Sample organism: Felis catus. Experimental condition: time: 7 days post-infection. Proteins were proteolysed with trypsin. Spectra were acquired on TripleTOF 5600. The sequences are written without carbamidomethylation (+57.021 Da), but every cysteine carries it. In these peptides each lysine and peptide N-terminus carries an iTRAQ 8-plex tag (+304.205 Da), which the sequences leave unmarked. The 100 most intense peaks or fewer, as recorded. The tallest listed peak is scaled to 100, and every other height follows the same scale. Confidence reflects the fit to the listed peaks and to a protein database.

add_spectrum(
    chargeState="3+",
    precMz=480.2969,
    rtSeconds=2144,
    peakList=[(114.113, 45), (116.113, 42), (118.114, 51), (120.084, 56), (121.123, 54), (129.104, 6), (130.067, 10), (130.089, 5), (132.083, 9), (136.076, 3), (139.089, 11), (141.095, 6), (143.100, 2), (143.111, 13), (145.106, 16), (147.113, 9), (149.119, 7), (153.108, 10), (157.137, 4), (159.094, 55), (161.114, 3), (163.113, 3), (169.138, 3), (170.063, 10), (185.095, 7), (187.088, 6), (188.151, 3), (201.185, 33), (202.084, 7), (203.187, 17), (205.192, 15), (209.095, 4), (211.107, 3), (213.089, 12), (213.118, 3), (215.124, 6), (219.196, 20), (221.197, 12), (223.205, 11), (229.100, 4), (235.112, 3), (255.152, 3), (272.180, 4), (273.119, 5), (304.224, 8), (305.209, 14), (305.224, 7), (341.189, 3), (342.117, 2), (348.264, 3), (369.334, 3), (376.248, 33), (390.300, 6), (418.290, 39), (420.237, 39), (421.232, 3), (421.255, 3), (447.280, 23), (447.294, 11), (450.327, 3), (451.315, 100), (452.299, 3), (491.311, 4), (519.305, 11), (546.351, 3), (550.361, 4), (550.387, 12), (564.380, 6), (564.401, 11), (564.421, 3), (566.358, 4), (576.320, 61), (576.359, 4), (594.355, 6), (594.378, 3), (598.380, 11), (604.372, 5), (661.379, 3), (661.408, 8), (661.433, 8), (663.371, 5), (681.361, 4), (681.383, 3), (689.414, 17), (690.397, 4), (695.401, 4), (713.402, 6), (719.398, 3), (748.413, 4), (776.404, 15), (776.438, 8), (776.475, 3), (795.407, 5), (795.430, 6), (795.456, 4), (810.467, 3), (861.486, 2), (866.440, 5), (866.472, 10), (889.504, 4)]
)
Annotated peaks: y1 +K 451.315, y2 +L 564.401, b1 +D 420.237, b2 +V 519.305, b3 +G 576.320, b4 +I 689.414, a2 491.311, Imm-W 159.094, intact tag 305.209, reporter ion 114.113, reporter ion 116.113, reporter ion 118.114
Candidate peptides:
  DVGIWLK: confident
Formula: C54[13C]14H111N15[15N]2O16; Monoisotopic mass: 1437.8805 Da; Precursor error: -8.1 ppm; Intensity explained: 38%; Source protein: LEM domain-containing protein (LEMD2, A0ABI7YTS9); Protein positions: 378-384; Residues whose order the peaks leave open: none